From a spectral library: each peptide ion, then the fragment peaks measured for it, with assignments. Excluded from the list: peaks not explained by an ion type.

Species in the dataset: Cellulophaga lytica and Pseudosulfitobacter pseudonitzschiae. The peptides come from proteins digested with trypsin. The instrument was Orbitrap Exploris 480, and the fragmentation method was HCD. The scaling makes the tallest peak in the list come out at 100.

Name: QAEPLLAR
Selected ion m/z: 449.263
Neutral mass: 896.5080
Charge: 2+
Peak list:
(102.055, 80) <imm. E>
(172.108, 11) <a2>
(175.119, 30) <y1>
(182.093, 16) <b2-H2O>
(183.077, 13) <b2-NH3>
(200.103, 11) <b2>
(246.157, 11) <y2>
(285.192, 21) <y5^2+>
(311.137, 12) <b3-H2O>
(359.242, 24) <y3>
(440.256, 58) <parent-H2O^2+>
(472.324, 14) <y4>
(569.378, 100) <y5>
(698.419, 28) <y6>
Match confidence: high

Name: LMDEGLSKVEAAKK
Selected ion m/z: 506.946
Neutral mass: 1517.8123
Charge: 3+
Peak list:
(129.102, 100) <y1-H2O>
(130.086, 14) <y1-NH3>
(147.113, 32) <y1>
(217.137, 29) <a2>
(245.132, 6) <b2>
(302.099, 8) <int DEG>
(489.199, 7) <b4>
(515.816, 14) <y10^2+>
(546.324, 5) <y5>
(628.850, 5) <y12-H2O^2+>
(637.852, 64) <y12^2+>
(645.389, 6) <y6>
(703.372, 48) <y13^2+>
(860.524, 12) <y8>
Match confidence: high

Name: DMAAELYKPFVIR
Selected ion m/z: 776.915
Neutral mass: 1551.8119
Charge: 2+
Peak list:
(115.087, 2) <int AA-CO>
(120.081, 3) <imm. F>
(136.075, 6) <imm. Y>
(143.082, 4) <int AA>
(175.119, 21) <y1>
(201.088, 6) <int AE>
(219.080, 28) <a2>
(247.075, 42) <b2>
(272.124, 12) <int AAE>
(288.204, 5) <y2>
(292.168, 5) <int YK>
(314.170, 6) <int AEL>
(318.112, 60) <b3>
(380.249, 3) <y6^2+>
(385.207, 5) <int AAEL>
(387.273, 2) <y3>
(389.149, 30) <b4>
(403.168, 3) <int MAAE>
(490.196, 6) <a5>
(500.182, 4) <b5-H2O>
(518.194, 37) <b5>
(518.324, 9) <y8^2+>
(573.842, 3) <y9-H2O^2+>
(582.844, 18) <y9^2+>
(613.267, 4) <b6-H2O>
(614.371, 4) <y5-NH3>
(618.362, 29) <y10^2+>
(631.275, 16) <b6>
(631.392, 95) <y5>
(653.880, 36) <y11^2+>
(719.401, 16) <y12^2+>
(759.489, 54) <y6>
(794.340, 6) <b7>
(905.527, 2) <y7-NH3>
(922.552, 100) <y7>
(1035.636, 63) <y8>
(1146.676, 2) <y9-H2O>
(1147.655, 2) <y9-NH3>
(1164.679, 50) <y9>
(1235.715, 32) <y10>
(1306.752, 18) <y11>
Match confidence: high

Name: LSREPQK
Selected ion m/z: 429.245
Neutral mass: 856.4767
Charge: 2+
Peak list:
(101.071, 6) <imm. Q>
(102.055, 6) <imm. E>
(129.102, 100) <y1-H2O>
(130.086, 28) <y1-NH3>
(147.113, 37) <y1>
(173.128, 96) <a2>
(201.123, 15) <b2>
(292.161, 8) <b5^2+>
(356.191, 7) <b6^2+>
(372.219, 13) <y3>
(372.704, 7) <y6^2+>
(420.233, 14) <parent-H2O^2+>
(420.735, 32) <parent-NH3^2+>
(458.269, 9) <a4>
(486.267, 27) <b4>
(583.310, 12) <b5>
(711.377, 51) <b6>
(726.384, 6) <y6-H2O>
(727.382, 17) <y6-NH3>
(744.403, 21) <y6>
Match confidence: fairly high

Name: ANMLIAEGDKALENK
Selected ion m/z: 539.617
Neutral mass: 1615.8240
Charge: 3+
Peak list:
(104.053, 22) <imm. M>
(129.102, 82) <y1-H2O>
(147.113, 22) <y1>
(169.061, 31) <b2-NH3>
(186.088, 90) <b2>
(261.156, 30) <y2>
(300.101, 34) <b3-NH3>
(317.128, 21) <b3>
(502.255, 23) <y9^2+>
(537.775, 86) <y10^2+>
(574.320, 13) <y5>
(594.318, 100) <y11^2+>
(650.861, 50) <y12^2+>
(716.383, 33) <y13^2+>
(874.461, 35) <y8>
(1003.501, 29) <y9>
(1074.543, 59) <y10>
(1187.628, 15) <y11>
Match confidence: high